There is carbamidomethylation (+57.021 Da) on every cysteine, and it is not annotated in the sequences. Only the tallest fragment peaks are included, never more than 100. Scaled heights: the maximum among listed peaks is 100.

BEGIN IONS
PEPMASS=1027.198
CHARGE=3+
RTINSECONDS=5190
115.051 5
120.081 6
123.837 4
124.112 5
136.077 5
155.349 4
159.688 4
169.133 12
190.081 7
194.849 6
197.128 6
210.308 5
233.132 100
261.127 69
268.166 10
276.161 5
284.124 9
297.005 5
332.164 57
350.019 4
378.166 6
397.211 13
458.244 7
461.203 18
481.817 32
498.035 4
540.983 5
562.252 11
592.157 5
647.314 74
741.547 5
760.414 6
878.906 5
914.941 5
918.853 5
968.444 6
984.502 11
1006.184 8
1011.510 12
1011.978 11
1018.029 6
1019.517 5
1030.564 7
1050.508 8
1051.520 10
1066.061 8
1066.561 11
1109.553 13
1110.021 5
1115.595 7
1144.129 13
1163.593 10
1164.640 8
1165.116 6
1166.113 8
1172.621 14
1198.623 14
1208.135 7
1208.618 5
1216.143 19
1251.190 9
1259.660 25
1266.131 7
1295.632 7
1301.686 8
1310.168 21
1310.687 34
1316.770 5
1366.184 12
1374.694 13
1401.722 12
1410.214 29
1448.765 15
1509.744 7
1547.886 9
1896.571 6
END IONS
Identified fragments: 115.051 is y1-H2O; 120.081 is imm. F; 190.081 is y2; 197.128 is b2-CH4SO; 233.132 is a2; 261.127 is b2; 268.166 is b3-CH4SO; 332.164 is b3; 397.211 is b4-CH4SO; 461.203 is b4; 562.252 is b5; 647.314 is y7; 984.502 is y10; 1030.564 is y20^2; 1066.061 is y21^2; 1066.561 is y21^2 iso1; 1115.595 is y22^2; 1144.129 is y23^2; 1172.621 is y24^2; 1198.623 is y12; 1208.135 is b24-H2O^2; 1208.618 is b24-NH3^2; 1216.143 is y25^2; 1259.660 is y26^2; 1301.686 is y27-NH3^2; 1310.168 is y27^2; 1366.184 is y28-NH3^2; 1374.694 is y28^2; 1401.722 is y29-NH3^2; 1410.214 is y29^2; 1448.765 is y14
Interpretation: M(ox)IAETSSGGVAANDVIVHITLHSLPFGGVGN [good, 90%]
Modifications: oxidation on M1 | Chemical formula: C134H215N37O44S | Protein's organism: Homo sapiens | Order not shown by the fragments: M1-I2, A12-V17, H18-I19, T20-L21, H22-L24, P25-V29, G30-N31

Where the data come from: Sample organism: Homo sapiens. Method used for fragmentation: HCD.